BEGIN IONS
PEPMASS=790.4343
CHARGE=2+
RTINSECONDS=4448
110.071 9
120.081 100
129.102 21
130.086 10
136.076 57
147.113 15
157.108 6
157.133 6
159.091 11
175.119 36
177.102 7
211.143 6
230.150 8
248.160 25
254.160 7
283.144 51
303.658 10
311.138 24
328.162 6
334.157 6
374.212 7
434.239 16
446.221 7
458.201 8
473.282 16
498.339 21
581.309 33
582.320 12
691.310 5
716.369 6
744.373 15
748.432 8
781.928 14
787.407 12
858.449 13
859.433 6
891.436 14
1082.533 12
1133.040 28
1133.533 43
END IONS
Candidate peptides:
1. RPC(cam)TIQ(deam)VPEPILR (40%)
2. none of these (60%)
Measured neutral mass: 1578.854 Da
Fragment matches: 175.119 y1; 498.339 y4; 254.160 b2; 1082.533 b9; 157.108 y1-H2O; 781.928 p-NH3++

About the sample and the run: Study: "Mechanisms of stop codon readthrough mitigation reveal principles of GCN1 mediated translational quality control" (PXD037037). The study covers Caenorhabditis elegans and Homo sapiens. The proteins underwent trypsin digestion. Spectra were acquired by HCD fragmentation; the instrument was Q Exactive HF.